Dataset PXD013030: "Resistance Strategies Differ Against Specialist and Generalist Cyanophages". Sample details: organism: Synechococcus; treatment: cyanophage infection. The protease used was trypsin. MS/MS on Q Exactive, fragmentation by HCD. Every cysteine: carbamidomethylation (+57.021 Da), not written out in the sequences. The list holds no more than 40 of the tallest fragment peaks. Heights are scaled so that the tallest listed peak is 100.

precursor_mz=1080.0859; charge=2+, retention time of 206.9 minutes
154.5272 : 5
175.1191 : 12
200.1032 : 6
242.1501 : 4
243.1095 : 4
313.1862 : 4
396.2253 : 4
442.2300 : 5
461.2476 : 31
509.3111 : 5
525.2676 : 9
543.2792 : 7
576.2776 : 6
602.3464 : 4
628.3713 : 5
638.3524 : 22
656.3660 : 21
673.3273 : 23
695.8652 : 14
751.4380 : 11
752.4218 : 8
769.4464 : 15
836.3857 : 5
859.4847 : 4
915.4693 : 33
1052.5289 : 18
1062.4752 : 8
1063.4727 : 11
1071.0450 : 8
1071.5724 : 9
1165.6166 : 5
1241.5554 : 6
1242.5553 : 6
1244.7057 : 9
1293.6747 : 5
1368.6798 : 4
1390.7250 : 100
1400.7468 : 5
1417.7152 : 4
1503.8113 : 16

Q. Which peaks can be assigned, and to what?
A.
* 175.1191 = y1 +R
* 602.3464 = y4 +LWQ
* 915.4693 = y7 +PSE
* 1052.5289 = y8 +H
* 1165.6166 = y9 +L
* 1293.6747 = y10 +Q
* 1390.7250 = y11 +P
* 695.8652 = y11++
* 1503.8113 = y12 +L
* 200.1032 = b3 +AGA
* 313.1862 = b4 +L
* 442.2300 = b5 +E
* 543.2792 = b6 +T
* 656.3660 = b7 +L
* 769.4464 = b8 +L
* 1244.7057 = b12
* 525.2676 = b6-H2O
* 638.3524 = b7-H2O
* 751.4380 = b8-H2O
* 628.3713 = a7
* 1071.5724 = prec-NH3++
* 242.1501 = int. QL

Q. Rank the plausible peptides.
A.
* AGALETLLPQLHPSELWQR (99%)

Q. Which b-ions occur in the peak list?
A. b3, b4, b5, b6, b7, b8 and b12.

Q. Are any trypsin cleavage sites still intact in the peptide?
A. Missed sites: 0.